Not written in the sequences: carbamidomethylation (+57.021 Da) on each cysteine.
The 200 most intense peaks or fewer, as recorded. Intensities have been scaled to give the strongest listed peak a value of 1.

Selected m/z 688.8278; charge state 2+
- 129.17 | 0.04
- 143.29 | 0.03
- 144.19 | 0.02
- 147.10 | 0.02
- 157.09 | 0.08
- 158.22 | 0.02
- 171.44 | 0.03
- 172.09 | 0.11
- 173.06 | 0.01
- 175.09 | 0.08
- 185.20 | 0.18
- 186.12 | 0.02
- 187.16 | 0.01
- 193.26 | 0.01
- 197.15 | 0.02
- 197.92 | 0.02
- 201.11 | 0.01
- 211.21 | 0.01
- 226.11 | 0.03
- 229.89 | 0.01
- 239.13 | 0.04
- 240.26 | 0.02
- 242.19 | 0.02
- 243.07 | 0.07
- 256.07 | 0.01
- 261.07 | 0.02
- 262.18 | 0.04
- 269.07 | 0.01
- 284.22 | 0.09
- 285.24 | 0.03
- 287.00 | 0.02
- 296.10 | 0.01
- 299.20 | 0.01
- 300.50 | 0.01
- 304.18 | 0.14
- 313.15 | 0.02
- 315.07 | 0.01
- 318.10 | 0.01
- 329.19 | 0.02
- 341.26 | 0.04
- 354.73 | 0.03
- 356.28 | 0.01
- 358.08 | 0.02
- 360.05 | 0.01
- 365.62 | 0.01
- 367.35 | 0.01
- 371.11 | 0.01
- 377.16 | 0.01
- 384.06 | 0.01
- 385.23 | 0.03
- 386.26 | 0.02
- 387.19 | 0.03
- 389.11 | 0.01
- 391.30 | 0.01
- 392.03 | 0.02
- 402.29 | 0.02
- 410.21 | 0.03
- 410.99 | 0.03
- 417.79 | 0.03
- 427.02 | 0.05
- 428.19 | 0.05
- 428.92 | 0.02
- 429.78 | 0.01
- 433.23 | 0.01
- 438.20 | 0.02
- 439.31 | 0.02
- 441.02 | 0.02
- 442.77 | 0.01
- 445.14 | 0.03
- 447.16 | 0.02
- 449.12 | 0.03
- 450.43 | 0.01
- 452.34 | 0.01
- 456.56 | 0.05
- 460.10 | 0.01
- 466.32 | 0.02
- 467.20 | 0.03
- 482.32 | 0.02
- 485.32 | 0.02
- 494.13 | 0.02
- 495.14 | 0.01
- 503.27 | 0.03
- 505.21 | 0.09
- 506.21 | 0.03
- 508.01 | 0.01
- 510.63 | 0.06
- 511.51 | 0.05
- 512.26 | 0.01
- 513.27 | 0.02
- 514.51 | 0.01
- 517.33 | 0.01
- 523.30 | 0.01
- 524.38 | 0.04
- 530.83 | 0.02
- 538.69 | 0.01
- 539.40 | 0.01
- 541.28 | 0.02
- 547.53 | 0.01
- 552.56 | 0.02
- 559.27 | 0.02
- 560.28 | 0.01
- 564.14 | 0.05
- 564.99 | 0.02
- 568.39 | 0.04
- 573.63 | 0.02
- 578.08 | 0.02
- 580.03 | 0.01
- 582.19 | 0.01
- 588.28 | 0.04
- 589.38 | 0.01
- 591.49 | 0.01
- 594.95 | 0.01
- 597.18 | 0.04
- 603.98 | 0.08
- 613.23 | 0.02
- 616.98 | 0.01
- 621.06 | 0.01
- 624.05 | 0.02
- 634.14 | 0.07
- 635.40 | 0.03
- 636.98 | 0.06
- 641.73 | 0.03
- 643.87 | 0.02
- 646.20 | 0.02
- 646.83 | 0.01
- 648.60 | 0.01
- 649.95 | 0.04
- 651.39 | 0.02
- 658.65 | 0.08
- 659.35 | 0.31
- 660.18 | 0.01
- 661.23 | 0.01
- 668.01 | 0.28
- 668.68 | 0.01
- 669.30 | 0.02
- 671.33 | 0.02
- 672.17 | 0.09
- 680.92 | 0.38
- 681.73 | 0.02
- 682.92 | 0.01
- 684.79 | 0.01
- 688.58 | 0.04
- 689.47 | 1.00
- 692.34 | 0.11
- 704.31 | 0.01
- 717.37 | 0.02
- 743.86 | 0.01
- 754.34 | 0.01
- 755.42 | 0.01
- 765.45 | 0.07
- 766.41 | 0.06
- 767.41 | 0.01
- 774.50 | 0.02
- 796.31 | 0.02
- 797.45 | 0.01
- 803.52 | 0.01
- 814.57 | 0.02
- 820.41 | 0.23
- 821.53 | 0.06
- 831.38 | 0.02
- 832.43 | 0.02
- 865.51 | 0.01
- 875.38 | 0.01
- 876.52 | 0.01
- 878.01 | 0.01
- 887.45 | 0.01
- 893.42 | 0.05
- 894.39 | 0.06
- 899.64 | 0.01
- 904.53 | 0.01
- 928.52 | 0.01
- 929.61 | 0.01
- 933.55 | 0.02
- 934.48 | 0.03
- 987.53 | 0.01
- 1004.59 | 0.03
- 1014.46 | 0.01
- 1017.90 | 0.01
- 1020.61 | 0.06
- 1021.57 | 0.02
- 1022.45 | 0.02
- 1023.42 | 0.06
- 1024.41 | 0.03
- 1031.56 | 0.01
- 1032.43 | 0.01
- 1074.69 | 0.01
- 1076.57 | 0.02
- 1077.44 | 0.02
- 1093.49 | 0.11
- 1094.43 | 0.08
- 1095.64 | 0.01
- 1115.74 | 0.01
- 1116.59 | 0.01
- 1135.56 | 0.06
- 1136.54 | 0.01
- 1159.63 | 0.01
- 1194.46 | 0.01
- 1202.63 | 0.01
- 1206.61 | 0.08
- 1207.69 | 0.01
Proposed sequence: LAVAEQMEGGESR (very high)
Theoretical neutral mass: 1375.6402 Da
Precursor mass error: +0.6 ppm
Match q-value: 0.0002
Precursor neutral mass: 1375.641 Da
Residues whose order the peaks leave open: L1-A2
Peak assignments:
y1	175.09
y2	262.18
y3	391.30
y5	505.21
y6	634.14
y7	765.45
y8	893.42
y9	1022.45
y10	1093.49
b2	185.20
b3	284.22
b12	1202.63
b5-18	466.32
a2 or y1-18	157.09
y5 M+1	506.21
y10 M+1	1094.43

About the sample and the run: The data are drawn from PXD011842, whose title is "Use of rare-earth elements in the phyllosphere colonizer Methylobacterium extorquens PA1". Organism: Methylorubrum extorquens PA1. Conditions of this sample: strain: PA1; material: bacterial cells. Enzymatic digestion was performed using trypsin. Which instrument and fragmentation? Orbitrap Fusion and HCD. Fragment masses are of low resolution, good to about 0.5 m/z.